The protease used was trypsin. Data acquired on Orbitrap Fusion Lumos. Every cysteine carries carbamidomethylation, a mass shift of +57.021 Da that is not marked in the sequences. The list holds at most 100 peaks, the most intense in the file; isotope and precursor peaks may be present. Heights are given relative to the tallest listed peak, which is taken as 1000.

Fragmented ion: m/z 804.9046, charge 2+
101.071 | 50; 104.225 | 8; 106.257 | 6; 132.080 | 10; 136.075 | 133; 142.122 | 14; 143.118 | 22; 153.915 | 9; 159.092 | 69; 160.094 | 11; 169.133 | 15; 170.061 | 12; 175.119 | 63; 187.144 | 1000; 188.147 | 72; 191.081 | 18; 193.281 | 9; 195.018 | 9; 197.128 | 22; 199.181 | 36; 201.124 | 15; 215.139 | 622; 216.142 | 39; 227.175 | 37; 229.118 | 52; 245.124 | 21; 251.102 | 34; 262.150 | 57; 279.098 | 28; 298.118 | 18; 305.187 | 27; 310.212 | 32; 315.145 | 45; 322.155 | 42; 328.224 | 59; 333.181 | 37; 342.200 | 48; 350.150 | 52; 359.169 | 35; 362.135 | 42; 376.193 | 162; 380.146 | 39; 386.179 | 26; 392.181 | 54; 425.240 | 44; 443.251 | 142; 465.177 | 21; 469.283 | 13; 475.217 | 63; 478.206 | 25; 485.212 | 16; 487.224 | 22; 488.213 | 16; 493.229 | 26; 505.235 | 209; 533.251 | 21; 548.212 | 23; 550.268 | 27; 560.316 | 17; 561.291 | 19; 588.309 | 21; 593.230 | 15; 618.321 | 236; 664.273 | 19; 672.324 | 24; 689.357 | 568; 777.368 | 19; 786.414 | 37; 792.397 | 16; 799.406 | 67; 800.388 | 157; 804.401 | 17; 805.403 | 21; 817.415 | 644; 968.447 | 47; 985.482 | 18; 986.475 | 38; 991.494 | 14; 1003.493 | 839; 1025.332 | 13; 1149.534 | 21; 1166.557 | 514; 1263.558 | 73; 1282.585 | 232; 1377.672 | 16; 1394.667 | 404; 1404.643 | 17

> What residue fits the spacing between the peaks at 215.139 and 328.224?
Subtraction gives 113.085, which matches the residue mass of leucine or isoleucine (L/I) (113.084).

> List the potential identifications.
TLLDYWQALENSR - 0.99

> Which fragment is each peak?
101.071 [imm Q]; 136.075 [imm Y]; 159.092 [imm W]; 160.094 [imm W M+1]; 175.119 [y1+]; 187.144 [a2+]; 188.147 [a2+ M+1]; 197.128 [b2-H2O+]; 199.181 [LL-CO internal]; 201.124 [LD-CO internal]; 215.139 [b2+]; 216.142 [b2+ M+1]; 227.175 [LL internal]; 229.118 [LD internal]; 245.124 [y2-NH3+]; 251.102 [DY-CO internal]; 262.150 [y2+]; 279.098 [DY internal]; 310.212 [b3-H2O+]; 315.145 [WQ internal]; 322.155 [YW-CO internal]; 328.224 [b3+]; 342.200 [LLD internal]; 350.150 [YW internal]; 359.169 [y3-NH3+]; 376.193 [y3+]; 386.179 [WQA internal]; 392.181 [LDY internal]; 425.240 [b4-H2O+]; 443.251 [b4+]; 465.177 [DYW internal]; 478.206 [YWQ internal]; 487.224 [y4-H2O+]; 488.213 [y4-NH3+]; 505.235 [y4+]; 618.321 [y5+]; 672.324 [y6-NH3+]; 689.357 [y6+]; 792.397 [b6+]; 799.406 [y7-H2O+]; 800.388 [y7-NH3+]; 817.415 [y7+]; 985.482 [y8-H2O+]; 986.475 [y8-NH3+]; 991.494 [b8+]; 1003.493 [y8+]; 1149.534 [y9-NH3+]; 1166.557 [y9+]; 1394.667 [y11+]

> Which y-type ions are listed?
y1, y2, y3, y4, y5, y6, y7, y8, y9 and y11.